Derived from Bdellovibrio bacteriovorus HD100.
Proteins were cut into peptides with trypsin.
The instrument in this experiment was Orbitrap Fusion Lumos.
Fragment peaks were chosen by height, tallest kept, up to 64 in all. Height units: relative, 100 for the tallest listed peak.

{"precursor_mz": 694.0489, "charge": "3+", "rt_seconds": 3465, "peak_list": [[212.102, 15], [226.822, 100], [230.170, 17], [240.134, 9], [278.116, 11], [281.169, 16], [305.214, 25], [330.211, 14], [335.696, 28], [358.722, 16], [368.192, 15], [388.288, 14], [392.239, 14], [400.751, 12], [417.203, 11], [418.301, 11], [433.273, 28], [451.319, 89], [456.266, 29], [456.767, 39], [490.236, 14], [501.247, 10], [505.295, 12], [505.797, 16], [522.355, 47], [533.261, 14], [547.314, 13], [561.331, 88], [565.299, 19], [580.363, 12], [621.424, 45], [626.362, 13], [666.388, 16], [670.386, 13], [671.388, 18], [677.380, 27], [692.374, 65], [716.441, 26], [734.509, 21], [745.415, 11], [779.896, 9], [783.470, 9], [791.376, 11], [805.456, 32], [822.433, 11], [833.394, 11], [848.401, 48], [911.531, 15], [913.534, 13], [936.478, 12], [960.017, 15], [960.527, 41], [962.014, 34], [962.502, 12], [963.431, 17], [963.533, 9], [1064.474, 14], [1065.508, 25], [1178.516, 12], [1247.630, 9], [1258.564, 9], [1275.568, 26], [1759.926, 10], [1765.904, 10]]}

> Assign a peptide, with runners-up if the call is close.
(tmtpro)-EMISGNELSVGHAK(tmtpro)
How sure: 99%
Other contenders: n/a

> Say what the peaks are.
305.214 (cleaved tag), 330.211 (y3^2+), 358.722 (y4^2+), 451.319 (y1), 522.355 (y2), 565.299 (b2), 716.441 (y4), 779.896 (b12^2+), 822.433 (b5), 936.478 (b6), 1247.630 (b9-H2O)

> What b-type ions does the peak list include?
b2, b5, b6 and b12.